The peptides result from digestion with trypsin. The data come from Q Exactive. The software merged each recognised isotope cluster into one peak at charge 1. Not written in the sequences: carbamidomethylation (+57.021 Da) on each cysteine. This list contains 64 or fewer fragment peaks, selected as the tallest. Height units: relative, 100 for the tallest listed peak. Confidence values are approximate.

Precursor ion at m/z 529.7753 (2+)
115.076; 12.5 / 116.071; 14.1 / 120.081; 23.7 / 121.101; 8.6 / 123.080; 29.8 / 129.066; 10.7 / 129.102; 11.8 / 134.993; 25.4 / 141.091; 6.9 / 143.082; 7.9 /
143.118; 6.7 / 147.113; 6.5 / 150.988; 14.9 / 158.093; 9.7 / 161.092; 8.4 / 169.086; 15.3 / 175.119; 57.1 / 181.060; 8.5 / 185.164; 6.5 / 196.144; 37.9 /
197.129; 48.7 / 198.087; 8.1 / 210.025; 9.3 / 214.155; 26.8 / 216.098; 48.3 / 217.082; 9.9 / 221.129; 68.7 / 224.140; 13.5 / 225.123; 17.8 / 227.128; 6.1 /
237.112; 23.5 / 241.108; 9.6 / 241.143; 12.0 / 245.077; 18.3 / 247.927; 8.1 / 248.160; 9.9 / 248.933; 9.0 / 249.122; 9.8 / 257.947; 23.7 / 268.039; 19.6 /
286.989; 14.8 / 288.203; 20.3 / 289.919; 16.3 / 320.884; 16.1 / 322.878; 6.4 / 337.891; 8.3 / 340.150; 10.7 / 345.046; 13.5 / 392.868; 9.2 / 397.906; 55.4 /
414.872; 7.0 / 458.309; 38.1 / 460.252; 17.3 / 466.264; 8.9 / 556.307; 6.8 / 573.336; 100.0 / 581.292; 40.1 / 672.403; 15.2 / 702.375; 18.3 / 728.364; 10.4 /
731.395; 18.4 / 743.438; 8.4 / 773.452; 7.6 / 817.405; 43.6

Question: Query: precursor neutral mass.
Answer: Taking the proton mass 1.00728 off the m/z and then multiplying by 2 gives 1057.536 Da.

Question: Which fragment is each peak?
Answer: y1+ +R = 175.119, y2+ +I = 288.203, y4+ +GI = 458.309, y5+ +N(+0.98) = 573.336, y6+ +E = 702.375, y7+ +D = 817.405, y1-NH3+ = 158.093, y5-NH3+ = 556.307, b2-H2O+ = 224.140, b2-NH3+ = 225.123, b3-NH3+ = 340.150, a2+ = 214.155

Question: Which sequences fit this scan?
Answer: {"QLDEN(+0.98)GIIR": "secure"}